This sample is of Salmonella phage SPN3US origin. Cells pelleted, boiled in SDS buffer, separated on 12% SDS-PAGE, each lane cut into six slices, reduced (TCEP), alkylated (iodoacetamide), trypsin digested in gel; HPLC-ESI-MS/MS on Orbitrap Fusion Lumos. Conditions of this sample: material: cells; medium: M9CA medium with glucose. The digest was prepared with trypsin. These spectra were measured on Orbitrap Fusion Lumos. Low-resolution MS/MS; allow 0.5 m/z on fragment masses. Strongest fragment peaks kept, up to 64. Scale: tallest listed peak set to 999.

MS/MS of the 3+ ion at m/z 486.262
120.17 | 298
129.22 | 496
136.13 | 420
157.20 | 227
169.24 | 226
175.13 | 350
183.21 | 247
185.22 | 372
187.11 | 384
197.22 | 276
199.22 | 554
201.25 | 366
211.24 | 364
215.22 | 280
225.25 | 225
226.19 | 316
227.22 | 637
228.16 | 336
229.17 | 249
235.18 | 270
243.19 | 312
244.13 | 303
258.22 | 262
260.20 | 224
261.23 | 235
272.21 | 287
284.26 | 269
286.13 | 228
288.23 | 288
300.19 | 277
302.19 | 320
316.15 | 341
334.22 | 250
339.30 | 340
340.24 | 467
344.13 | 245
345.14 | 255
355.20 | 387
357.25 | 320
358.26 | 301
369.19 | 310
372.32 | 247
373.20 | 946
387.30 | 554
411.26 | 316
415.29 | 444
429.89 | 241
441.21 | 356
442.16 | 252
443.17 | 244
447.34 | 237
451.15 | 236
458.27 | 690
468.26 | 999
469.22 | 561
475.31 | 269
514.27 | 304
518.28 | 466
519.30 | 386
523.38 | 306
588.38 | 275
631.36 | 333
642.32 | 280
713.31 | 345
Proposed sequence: [Delta:H(2)C(2)]-LSIAYGIAQAMHR
Assignment confidence: 85%
Close rivals: none in contention
Mods: an acetaldehyde adduct on the N-terminus
Calculated mass: 1455.7657 Da
Explained intensity: 25%
Bond coverage: 8 of 12
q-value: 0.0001
Fragment assignments: 136.13 [imm. Y] | 175.13 [y1] | 199.22 [a2] | 227.22 [b2] | 316.15 [b6++] | 340.24 [b3] | 357.25 [y6++] | 373.20 [b7++ or y10+++] | 411.26 [b4] | 514.27 [y4] | 631.36 [b6] | 642.32 [y5] | 713.31 [y6]